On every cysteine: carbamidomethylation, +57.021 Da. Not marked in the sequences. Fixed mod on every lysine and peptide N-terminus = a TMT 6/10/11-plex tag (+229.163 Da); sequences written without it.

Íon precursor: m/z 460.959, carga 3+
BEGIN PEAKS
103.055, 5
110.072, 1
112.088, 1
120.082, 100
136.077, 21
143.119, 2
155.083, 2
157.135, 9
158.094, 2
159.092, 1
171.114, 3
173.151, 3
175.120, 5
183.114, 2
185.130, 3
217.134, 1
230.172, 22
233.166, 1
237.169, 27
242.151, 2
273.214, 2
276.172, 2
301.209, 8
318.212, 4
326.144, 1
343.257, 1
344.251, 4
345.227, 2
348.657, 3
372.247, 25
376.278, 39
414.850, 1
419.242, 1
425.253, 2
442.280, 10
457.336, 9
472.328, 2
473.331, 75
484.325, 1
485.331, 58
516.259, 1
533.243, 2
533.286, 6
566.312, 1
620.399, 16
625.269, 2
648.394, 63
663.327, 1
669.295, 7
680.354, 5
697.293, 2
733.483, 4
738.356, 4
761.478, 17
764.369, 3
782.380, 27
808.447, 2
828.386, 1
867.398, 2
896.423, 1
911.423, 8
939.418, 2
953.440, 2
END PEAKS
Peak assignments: 376.278 -> y1 +K, 473.331 -> y2 +P, 237.169 -> y2++, 620.399 -> y3 +F, 733.483 -> y4 +L, 301.209 -> b1 +A, 372.247 -> b2 +A, 485.331 -> b3 +L, 648.394 -> b4 +Y, 761.478 -> b5 +L, 273.214 -> a1, 344.251 -> a2, 457.336 -> a3, 157.135 -> internal AL-CO, 185.130 -> internal AL, 120.082 -> Imm-F, 136.077 -> Imm-Y, 230.172 -> tag ion
Peptide call: AALYLFPK, secure, 99%
Formula: C63[13C]8H111N11[15N]2O14 | Backbone bonds with an ion: 7 of 7 | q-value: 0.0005 | From protein: alanine transaminase (H16_A2267, Q0K9F7) | Protein positions: 330-337 | Stretches of unproven order: none

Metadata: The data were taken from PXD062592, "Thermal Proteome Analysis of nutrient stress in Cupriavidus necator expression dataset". Source organism: Cupriavidus necator H16. For digestion, trypsin was used. The spectra were recorded on Q Exactive. Peaks come from MaxQuant's processed lists, in which most multiply charged fragments are given as 1+.